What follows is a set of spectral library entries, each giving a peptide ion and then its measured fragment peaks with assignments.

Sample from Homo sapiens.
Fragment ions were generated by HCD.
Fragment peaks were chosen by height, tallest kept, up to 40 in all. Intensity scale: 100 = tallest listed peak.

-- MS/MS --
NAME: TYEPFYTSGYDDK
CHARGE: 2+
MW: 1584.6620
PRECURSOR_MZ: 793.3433
ProductMz	Height	assignment
120.081	12	immonium F
129.102	23	y1-H2O
136.076	17	immonium Y
147.113	16	y1
153.102	10
159.092	8
169.097	8
181.097	20
217.133	10	int(PF-CO)
226.119	10
237.123	100	a2
240.134	8
245.129	12	int(PF)
265.118	47	b2
282.145	10
284.139	18
333.191	10
355.162	9
394.160	11	b3
430.245	41
501.282	28
596.762	13	y10^2+
597.257	22	y5
654.305	15
684.282	18	y6
765.416	14
783.393	10
785.327	21	y7
816.392	10
948.390	20	y8
1044.503	18
1045.502	18
1082.495	12
1095.450	11	y9
1153.547	11
1154.549	16
1172.594	8
1192.515	54	y10
1321.562	10	y11
1403.678	9
Confidence in the match: confident, 99%

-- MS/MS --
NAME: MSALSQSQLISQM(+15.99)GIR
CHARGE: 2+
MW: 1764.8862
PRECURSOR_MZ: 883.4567
ProductMz	Height	assignment
175.120	11	y1
201.070	10	b2-H2O
216.098	4	int(SQ)
219.081	4	b2
272.108	41	b3-H2O
272.161	11	int(SAL)
290.118	52	b3
329.184	5	int(LSQ)
345.225	14	y3
359.139	5
375.208	19	a4
403.202	5	b4
469.188	11
472.224	9	b5-H2O
492.263	13	y4
496.992	8
509.990	3
600.285	4	b6-H2O
618.292	4	b6
620.324	12	y5
639.349	4
643.354	32	y6-CH4SO
678.933	4
707.354	100	y6
756.442	21	y7-CH4SO
820.438	50	y7
869.525	18	y8-CH4SO
933.522	35	y8
946.475	9	b9
997.585	13	y9-CH4SO
1060.575	4
1061.577	25	y9
1084.613	33	y10-CH4SO
1148.615	64	y10
1212.681	13	y11-CH4SO
1276.674	25	y11
1299.708	22	y12-CH4SO
1345.693	7	y12-H2O
1346.680	9	y12-NH3
1363.709	46	y12
Confidence in the match: confident, 99%

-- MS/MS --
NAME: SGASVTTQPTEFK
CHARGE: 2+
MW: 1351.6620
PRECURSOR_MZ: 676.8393
ProductMz	Height	assignment
101.072	11	immonium Q
102.056	10	immonium E
110.071	26
129.102	31	y1-H2O
130.087	11	y1-NH3
136.076	25
141.066	14	int(AS-H2O)
145.061	44	b2
147.113	26	y1
159.077	12	int(AS)
159.113	12	int(SV-CO)
171.077	14
175.119	19
187.108	16	int(SV)
204.135	10
216.098	51	b3
244.166	19
247.108	13
270.146	12
285.119	57	b4-H2O
294.182	21	y2
299.133	22
303.128	21	b4
313.152	15
328.149	9	int(PTE)
356.193	21
366.179	10
384.187	27	b5-H2O
468.283	10
541.254	10
621.325	82	y5
624.302	16
732.358	23	b8
850.431	35	y7
951.479	100	y8
965.549	14
1050.543	21	y9
1081.496	12
1137.564	19
1138.583	12
Confidence in the match: confident, 99%

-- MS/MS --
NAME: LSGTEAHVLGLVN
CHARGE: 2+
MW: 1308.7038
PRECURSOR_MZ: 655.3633
ProductMz	Height	assignment
173.128	13	a2
175.119	29
201.122	11	b2
240.134	10	b3-H2O
246.109	4	int(SGT)
274.187	13
357.070	8
357.140	10
359.190	4	b4
372.193	6
376.233	20	y7^2+
402.245	24	y4
411.750	14	y8^2+
428.177	5
446.191	5
470.221	4	b5-H2O
476.269	10	y9^2+
515.329	68	y5
526.793	15	y10^2+
541.265	4	b6-H2O
546.301	6	y11-H2O^2+
555.311	69	y11^2+
589.818	14	y12-H2O^2+
598.823	73	y12^2+
614.398	70	y6
626.400	10
637.353	9
637.845	13
646.359	53	precursor-H2O^2+
668.334	13
696.330	16	b7
743.373	5
751.456	100	y7
795.397	21	b8
822.495	66	y8
951.540	39	y9
1036.547	4
1052.583	10	y10
1109.607	25	y11
1196.619	6	y12
Confidence in the match: probable, 90%